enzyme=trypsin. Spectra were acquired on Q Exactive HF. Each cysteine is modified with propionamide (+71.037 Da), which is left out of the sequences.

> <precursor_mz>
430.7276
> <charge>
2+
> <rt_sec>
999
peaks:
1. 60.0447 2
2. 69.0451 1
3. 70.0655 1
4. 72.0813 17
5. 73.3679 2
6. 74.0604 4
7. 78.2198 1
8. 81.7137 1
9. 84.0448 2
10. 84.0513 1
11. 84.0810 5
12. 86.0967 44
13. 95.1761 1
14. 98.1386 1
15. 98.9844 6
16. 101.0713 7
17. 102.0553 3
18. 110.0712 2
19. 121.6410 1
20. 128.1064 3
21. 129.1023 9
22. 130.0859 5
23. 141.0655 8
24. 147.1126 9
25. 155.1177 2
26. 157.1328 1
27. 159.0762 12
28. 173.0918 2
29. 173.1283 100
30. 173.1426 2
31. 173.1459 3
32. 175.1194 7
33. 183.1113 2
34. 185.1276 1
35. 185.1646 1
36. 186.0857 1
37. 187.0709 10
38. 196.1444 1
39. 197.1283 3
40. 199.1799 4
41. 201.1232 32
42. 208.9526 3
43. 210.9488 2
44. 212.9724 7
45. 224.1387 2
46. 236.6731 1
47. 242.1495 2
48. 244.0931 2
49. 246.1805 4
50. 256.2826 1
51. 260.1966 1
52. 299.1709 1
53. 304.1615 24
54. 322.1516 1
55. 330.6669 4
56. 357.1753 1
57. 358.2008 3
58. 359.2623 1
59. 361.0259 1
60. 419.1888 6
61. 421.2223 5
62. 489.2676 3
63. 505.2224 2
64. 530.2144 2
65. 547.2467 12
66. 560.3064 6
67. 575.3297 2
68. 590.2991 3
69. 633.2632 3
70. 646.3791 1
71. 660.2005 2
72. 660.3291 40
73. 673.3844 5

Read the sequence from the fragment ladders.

Precursor: m/z 430.7276; charge: 2+; neutral mass: 859.441 Da.

From the C-terminus, the y series, with water plus one proton (19.018) as its origin:
y1 175.1194: +156.1016 = R
y2 304.1615: +129.0421 = E
y3 419.1888: +115.0273 = D
y4 547.2467: +128.0579 = Q
y5 660.3291: +113.0824 = L/I
Delta (MH+ - last y): 200.12 = a mass that would fit L/I + S, or T + V

The steps fix <gap 200.12>LQDER, where a mass stands for residues that they leave open. Leu and Ile weigh the same, so both are written L.

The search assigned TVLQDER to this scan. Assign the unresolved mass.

200.12 Da is TV, whose residues add up to 200.116.
Total: 859.440 Da calculated, 859.441 Da from the precursor.

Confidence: almost certain, 98%
Fragment assignments:
y1	175.1194
y2	304.1615
y3	419.1888
y4	547.2467
y5	660.3291
y5²⁺	330.6669
b2	201.1232
y4-NH3	530.2144
y5-NH3²⁺	322.1516
b2-H2O	183.1113
a1	74.0604
a2	173.1283
LQ internal	242.1495
QD internal	244.0931
LQD internal	357.1753
imm(V)	72.0813
imm(E-H2O)	84.0448
imm(L/I)	86.0967
imm(Q)	101.0713
imm(E)	102.0553